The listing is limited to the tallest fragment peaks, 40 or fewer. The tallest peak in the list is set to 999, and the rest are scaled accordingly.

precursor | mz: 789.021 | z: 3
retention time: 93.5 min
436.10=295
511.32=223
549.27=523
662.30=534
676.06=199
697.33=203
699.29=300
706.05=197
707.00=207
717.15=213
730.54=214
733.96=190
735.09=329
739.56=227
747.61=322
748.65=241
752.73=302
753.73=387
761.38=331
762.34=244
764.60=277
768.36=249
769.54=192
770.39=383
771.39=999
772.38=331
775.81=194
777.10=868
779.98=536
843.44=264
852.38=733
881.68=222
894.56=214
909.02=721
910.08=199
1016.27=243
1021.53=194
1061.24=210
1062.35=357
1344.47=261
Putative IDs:
- GLDDSDFFNSMDPYVILTC[Carbamidomethyl]R	very likely, 90%
Backbone bonds with an ion: 8 of 19; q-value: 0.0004
Peak identities:
436.10=295 "y3"
511.32=223 "y8^2+"
549.27=523 "y4"
662.30=534 "y5"
676.06=199 "?"
697.33=203 "?"
699.29=300 "?"
706.05=197 "?"
707.00=207 "?"
717.15=213 "?"
730.54=214 "?"
733.96=190 "?"
735.09=329 "y12^2+"
739.56=227 "?"
747.61=322 "?"
748.65=241 "?"
752.73=302 "?"
753.73=387 "?"
761.38=331 "y6"
762.34=244 "?"
764.60=277 "?"
768.36=249 "?"
769.54=192 "?"
770.39=383 "?"
771.39=999 "?"
772.38=331 "?"
775.81=194 "?"
777.10=868 "?"
779.98=536 "?"
843.44=264 "b15-H2O^2+"
852.38=733 "b15^2+"
881.68=222 "y14^2+"
894.56=214 "?"
909.02=721 "b16^2+"
910.08=199 "?"
1016.27=243 "b18^2+"
1021.53=194 "y8"
1061.24=210 "?"
1062.35=357 "?"
1344.47=261 "b12"

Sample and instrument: Digestion was done with trypsin. The technique used to fragment the peptides was CID. The fragment scans are low resolution (about ±0.5 m/z).